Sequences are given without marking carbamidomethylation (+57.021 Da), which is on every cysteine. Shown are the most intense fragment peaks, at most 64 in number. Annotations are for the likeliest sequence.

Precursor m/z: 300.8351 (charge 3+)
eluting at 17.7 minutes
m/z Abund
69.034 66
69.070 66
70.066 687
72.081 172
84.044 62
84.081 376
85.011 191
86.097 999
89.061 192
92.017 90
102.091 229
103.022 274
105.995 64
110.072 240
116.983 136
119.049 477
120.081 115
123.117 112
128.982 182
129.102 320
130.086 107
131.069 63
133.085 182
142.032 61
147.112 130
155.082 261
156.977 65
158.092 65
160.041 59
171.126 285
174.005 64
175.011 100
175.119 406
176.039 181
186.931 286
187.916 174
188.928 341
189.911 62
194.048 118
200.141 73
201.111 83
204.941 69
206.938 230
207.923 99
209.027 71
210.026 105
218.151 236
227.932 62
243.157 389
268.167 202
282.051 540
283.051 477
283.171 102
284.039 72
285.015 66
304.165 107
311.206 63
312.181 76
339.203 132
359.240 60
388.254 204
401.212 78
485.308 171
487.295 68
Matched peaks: [(175.119, "y1 +R"), (304.165, "y2 +E"), (401.212, "y3 +P"), (201.111, "y3++"), (158.092, "y1-NH3"), (120.081, "b2-H2O++"), (339.203, "b3-NH3"), (70.066, "imm(P)"), (72.081, "imm(V)"), (84.044, "imm(E-H2O)"), (84.081, "imm(K-NH3)")]
Interpretation: KQVSGPER (high, 90%)
PTMs: none; Calculated monoisotopic mass: 899.4825 Da; Precursor error: +1.1 ppm; Explained intensity: 19%; Bond coverage: 3 of 7; Stretches of unproven order: K1-G5

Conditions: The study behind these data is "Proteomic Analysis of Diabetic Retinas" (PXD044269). The sample was prepared from Mus musculus. Sample details: strain: C57BL/6J; material: retina; extract: global proteome (no glycan enrichment). Proteins were subjected to digestion with trypsin. Which instrument and fragmentation? LTQ Orbitrap Velos and HCD.